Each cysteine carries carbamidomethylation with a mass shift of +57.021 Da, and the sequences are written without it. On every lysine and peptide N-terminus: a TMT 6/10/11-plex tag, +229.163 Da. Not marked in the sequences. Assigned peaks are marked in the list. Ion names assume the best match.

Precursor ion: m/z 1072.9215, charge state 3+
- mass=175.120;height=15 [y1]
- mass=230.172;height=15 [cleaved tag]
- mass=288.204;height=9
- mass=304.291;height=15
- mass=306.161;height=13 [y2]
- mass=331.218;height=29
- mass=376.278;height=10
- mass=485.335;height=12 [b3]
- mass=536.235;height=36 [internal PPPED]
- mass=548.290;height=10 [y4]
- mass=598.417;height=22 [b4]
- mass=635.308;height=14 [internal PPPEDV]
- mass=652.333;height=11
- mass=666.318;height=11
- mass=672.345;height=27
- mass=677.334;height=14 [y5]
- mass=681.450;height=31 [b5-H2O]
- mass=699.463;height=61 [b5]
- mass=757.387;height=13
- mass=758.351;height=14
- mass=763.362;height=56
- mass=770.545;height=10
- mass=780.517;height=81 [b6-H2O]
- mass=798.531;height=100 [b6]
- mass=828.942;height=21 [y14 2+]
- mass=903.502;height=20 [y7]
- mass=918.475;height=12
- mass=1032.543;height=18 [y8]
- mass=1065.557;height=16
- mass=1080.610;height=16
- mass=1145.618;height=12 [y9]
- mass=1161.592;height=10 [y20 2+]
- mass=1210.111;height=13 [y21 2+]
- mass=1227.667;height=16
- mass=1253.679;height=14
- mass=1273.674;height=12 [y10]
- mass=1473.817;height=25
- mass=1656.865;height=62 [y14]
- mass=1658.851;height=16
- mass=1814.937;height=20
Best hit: AAILTVPPPEDVQPSAQQLELLELEMR
Conf.: almost certain
Modifications: only the fixed ones | Elemental formula: C140[13C]4H239N34[15N]O45S | Monoisotopic mass: 3215.7315 Da | Mass error: +3.5 ppm | Matched intensity: 63% | Bond coverage: 14 of 26 | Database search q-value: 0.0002 | Taxon: Rattus norvegicus | Neutral mass: 3215.743 Da
Probable second peptide in the scan: TPEDFVFPLLPNEELR (2+, m/z 1073.08): y2 = 288.204; b4 = 672.345; y6 = 757.387; b6 = 918.475; b7 = 1065.557; y9 = 1080.610; y12 = 1473.817; y15 = 1814.937

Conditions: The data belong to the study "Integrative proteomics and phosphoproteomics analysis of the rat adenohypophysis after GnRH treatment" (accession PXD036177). The biological material was derived from Rattus norvegicus. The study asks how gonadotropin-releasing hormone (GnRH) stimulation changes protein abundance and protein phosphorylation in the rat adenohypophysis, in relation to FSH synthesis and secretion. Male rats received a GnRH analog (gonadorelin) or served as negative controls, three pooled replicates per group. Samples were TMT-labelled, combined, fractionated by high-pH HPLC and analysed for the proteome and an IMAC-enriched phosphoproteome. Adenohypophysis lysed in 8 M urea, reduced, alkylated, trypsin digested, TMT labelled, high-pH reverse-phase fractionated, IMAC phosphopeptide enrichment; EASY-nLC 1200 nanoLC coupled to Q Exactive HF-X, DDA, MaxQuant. Conditions of this sample: material: adenohypophysis; multiplexed conditions: negative control and GnRH (gonadorelin) treated. Digestion was done with trypsin. Precursors were fragmented using HCD.